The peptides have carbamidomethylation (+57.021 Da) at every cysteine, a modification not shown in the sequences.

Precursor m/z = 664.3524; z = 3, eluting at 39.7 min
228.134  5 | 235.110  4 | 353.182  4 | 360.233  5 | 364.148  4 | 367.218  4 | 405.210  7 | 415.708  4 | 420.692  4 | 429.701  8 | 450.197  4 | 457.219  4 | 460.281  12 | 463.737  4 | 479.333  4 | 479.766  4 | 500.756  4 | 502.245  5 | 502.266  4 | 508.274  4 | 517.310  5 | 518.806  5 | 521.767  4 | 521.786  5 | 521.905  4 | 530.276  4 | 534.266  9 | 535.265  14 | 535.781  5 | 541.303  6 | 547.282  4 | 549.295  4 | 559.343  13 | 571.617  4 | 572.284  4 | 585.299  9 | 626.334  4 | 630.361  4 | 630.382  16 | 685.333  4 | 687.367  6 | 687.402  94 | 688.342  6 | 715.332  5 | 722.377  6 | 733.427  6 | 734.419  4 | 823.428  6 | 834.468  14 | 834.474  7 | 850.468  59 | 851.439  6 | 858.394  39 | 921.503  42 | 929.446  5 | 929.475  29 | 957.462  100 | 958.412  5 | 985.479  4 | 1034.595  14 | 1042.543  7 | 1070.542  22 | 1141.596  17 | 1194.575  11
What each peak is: 460.281 = y4, 559.343 = y5, 630.382 = y6, 687.402 = y7, 850.468 = y8, 921.503 = y9, 1034.595 = y10, 585.299 = b5, 858.394 = b8, 429.701 = b8^2, 957.462 = b9, 1070.542 = b10, 535.781 = b10^2, 1141.596 = b11, 630.361 = y13-H2O^2, 420.692 = b8-H2O^2, 228.134 = internal GAV, 405.210 = internal IAYG
Assignment: AEDRIESGVIAYGAVEALK - 0.99
Calculated mass: 1990.0371 Da
Precursor mass error: -0.9 ppm
Matched intensity: 64%
Backbone bonds with an ion: 9 of 18
Source protein: Cytochrome bd-type quinol oxidase, subunit 1 cydA (cydA, A0A0H3C6B6)
Location: 315-333
Neutral mass: 1990.035 Da
Residues the ladder does not order: A1-I5, E6-G8, E16-K19

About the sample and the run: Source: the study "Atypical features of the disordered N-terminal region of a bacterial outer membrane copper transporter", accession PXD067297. In terms of species, the sample is from Caulobacter vibrioides NA1000. The sample: strain: NA1000; medium: PYE. Enzyme: trypsin. Analysis was carried out on timsTOF Pro.